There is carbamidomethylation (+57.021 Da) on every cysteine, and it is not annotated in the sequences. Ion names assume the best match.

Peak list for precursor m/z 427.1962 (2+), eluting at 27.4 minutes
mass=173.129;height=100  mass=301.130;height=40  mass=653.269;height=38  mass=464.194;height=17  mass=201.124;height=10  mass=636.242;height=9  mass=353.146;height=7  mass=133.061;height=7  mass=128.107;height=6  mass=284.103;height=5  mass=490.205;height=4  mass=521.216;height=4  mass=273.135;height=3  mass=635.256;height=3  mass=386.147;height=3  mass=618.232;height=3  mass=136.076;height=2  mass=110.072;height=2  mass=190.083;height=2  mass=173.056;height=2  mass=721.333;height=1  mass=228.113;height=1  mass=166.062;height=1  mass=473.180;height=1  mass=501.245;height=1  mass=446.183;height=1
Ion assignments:
110.072 → H immonium
133.061 → y1
136.076 → Y immonium
173.056 → y2-NH3
173.129 → a2
190.083 → y2
201.124 → b2
273.135 → int. YH-CO
301.130 → int. YH
353.146 → y3
464.194 → int. YHY
473.180 → y4-NH3
490.205 → y4
501.245 → b4
521.216 → int. YHYG
636.242 → y5-NH3
653.269 → y5
721.333 → b6
Peptide matches:
1) SIYHYGN: 0.99
Elemental formula: C39H52N10O12
Monoisotopic mass: 852.3766 Da
Precursor error: +1.4 ppm
Explained intensity: 92%
Bonds covered: 5 of 6
Organism: Homo sapiens

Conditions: The sample was prepared from Homo sapiens. For these spectra the fragmentation method was HCD.